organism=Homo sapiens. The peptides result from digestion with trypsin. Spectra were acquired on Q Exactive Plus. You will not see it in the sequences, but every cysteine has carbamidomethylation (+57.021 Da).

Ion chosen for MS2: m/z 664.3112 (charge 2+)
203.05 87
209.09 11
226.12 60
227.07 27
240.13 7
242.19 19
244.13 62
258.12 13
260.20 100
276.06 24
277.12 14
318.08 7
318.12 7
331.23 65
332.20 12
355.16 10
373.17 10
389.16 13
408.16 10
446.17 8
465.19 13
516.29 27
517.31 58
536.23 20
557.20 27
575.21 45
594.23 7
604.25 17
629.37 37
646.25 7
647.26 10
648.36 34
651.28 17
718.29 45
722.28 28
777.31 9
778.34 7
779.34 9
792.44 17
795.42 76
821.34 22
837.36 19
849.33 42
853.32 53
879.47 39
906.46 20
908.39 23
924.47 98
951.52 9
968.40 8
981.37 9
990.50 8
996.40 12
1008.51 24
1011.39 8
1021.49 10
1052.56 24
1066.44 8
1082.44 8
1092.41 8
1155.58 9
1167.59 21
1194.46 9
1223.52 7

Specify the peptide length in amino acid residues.
The peptide has 10 residues.

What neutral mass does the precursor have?
1326.608 Da, i.e. (m/z − 1.00728) × 2.

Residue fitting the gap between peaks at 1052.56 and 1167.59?
The separation is 115.03, consistent with aspartate (D) at residue mass 115.03.

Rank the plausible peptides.
* CDKEFMWALK (confidence 99%)

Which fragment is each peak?
y2-H2O: 242.19
y2: 260.20
b2: 276.06
y3: 331.23
internal-DKE-H2O: 355.16
internal-DKE: 373.17
internal-MWA: 389.16
internal-EFM: 408.16
internal-FMW: 465.19
y4: 517.31
internal-FMWA: 536.23
internal-EFMW: 594.23
y5: 648.36
y6: 795.42
y7-H2O: 906.46
y7: 924.47
y8: 1052.56
y9: 1167.59

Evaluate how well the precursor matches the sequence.
Calc. m/z 664.3123, error -1.7 ppm.

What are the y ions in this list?
y2, y3, y4, y5, y6, y7, y8 and y9.

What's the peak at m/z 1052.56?
Identity of m/z 1052.56: y8 - the last 8 residues (KEFMWALK), charge 1+.

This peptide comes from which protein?
Myotrophin (MTPN, P58546), residues 2 to 11.